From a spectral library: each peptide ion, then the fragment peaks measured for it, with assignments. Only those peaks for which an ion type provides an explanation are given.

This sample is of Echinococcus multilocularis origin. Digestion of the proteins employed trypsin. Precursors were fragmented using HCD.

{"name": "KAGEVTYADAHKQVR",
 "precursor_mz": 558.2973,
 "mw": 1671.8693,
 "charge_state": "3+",
 "mz": [129.066, 136.076, 175.119, 182.129, 183.113, 187.072, 201.123, 209.103, 240.133, 258.109, 274.188, 286.141, 334.201, 369.178, 369.723, 402.246, 462.755, 485.276, 530.341, 544.285, 552.619, 586.316, 594.809, 644.344, 667.403, 737.374, 738.439, 772.892, 853.462, 924.500, 935.438, 1087.571, 1188.609],
 "I": [26, 54, 43, 13, 35, 37, 13, 24, 25, 51, 25, 29, 62, 25, 61, 43, 18, 13, 100, 31, 16, 14, 65, 35, 64, 45, 79, 35, 55, 75, 16, 76, 51],
 "annotation": ["AG internal", "immonium Y", "y1", "b2-H2O", "b2-NH3", "GE internal", "VT internal", "AH internal", "b3-NH3", "AGE internal", "y2", "GEV internal", "y5 2+", "b4-NH3", "y6 2+", "y3", "y8 2+", "b5", "y4", "y9 2+", "precursor-NH3 3+", "b6", "y10 2+", "y11 2+", "y5", "y13 2+", "y6", "y14 2+", "y7", "y8", "b9", "y9", "y10"]}
Match confidence: very high

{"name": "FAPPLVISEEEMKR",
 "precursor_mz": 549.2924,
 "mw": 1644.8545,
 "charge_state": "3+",
 "mz": [120.081, 175.119, 183.149, 185.165, 191.118, 195.114, 211.144, 213.160, 219.113, 303.215, 308.197, 310.212, 337.669, 407.265, 434.255, 444.239, 476.589, 520.352, 560.786, 563.296, 607.382, 665.853, 692.337, 714.383, 821.378, 890.406, 908.412, 1021.499, 1120.566, 1233.635, 1330.687],
 "I": [100, 22, 28, 10, 36, 4, 42, 7, 12, 9, 8, 19, 6, 24, 11, 8, 12, 11, 7, 13, 5, 15, 15, 17, 14, 4, 41, 35, 21, 10, 5],
 "annotation": ["immonium F", "y1", "PL-CO internal", "LV-CO internal", "a2", "PP internal", "PL internal", "LV internal", "b2", "y2", "PPL internal", "PLV internal", "y5-H2O 2+", "PPLV internal", "y3", "y11 3+", "y12 3+", "PPLVI internal", "y9 2+", "y4", "PPLVIS internal", "y11 2+", "y5", "y12 2+", "y6", "y7-H2O", "y7", "y8", "y9", "y10", "y11"]}
Match confidence: very high

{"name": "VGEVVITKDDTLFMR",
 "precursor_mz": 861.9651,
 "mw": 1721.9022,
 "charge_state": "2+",
 "mz": [120.081, 129.103, 157.097, 171.149, 175.119, 185.165, 187.071, 199.144, 201.123, 213.160, 215.138, 229.118, 230.149, 258.145, 286.140, 306.158, 328.189, 357.213, 367.197, 385.208, 453.228, 456.282, 484.278, 513.260, 563.780, 566.315, 597.365, 620.322, 667.360, 669.858, 719.388, 782.386, 812.424, 897.412, 1025.509, 1108.543, 1126.555, 1221.623, 1222.610, 1239.640, 1338.710],
 "I": [4, 16, 23, 6, 32, 7, 12, 11, 6, 5, 4, 12, 5, 9, 100, 4, 3, 28, 5, 71, 5, 14, 16, 5, 7, 4, 3, 6, 31, 9, 5, 21, 3, 31, 32, 3, 81, 4, 4, 67, 30],
 "annotation": ["immonium F", "a2", "b2", "VV-CO internal", "y1", "VI-CO internal", "GE internal", "VV internal", "EV-CO internal", "VI internal", "IT internal", "EV internal", "TK internal", "a3", "b3", "y2", "EVV internal", "a4", "b4-H2O", "b4", "y3", "a5", "b5", "y8 2+", "y9 2+", "y4", "b6", "y10 2+", "y5", "y11 2+", "y12 2+", "y6", "y14 2+", "y7", "y8", "y9-H2O", "y9", "y10-H2O", "y10-NH3", "y10", "y11"]}
Match confidence: high

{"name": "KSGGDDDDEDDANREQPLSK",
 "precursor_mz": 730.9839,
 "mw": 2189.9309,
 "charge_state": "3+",
 "mz": [159.075, 183.149, 187.071, 198.124, 199.108, 201.123, 211.144, 216.133, 234.145, 298.177, 444.282, 521.787, 560.233, 579.297, 675.261, 725.311, 758.843, 790.279, 810.303, 816.363, 865.330, 865.816, 873.876, 874.334, 959.904, 960.399, 979.403, 988.399, 1022.919, 1031.922, 1034.358, 1042.579, 1149.375],
 "I": [9, 14, 11, 20, 13, 13, 9, 44, 100, 21, 73, 19, 13, 14, 13, 17, 10, 20, 28, 14, 10, 13, 10, 60, 9, 13, 17, 26, 15, 64, 13, 13, 18],
 "annotation": ["DA-CO internal", "PL-CO internal", "DA internal", "b2-H2O", "b2-NH3", "LS internal", "PL internal", "b2", "y2", "PLS internal", "y4", "y9 2+", "b6", "y10 2+", "b7", "precursor-NH3 3+", "y13 2+", "b8", "b15 2+", "y14 2+", "b16-H2O 2+", "b16-NH3 2+", "y15 2+", "b16 2+", "y17 2+", "y17 2+ M+1", "b18 2+", "y18 2+", "b19 2+", "y19 2+", "b10", "y9", "b11"]}
Match confidence: very high

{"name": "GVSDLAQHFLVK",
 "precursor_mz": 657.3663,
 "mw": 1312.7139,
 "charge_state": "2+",
 "mz": [110.072, 120.081, 129.102, 130.086, 147.113, 157.097, 246.181, 359.155, 359.266, 506.333, 579.319, 643.394, 842.490, 1070.590, 1157.630],
 "I": [17, 19, 100, 23, 46, 28, 11, 8, 6, 10, 6, 11, 18, 11, 9],
 "annotation": ["immonium H", "immonium F", "a2", "y1-NH3", "y1", "b2", "y2", "b4", "y3", "y4", "y10 2+", "y5", "y7", "y9", "y10"]}
Match confidence: very high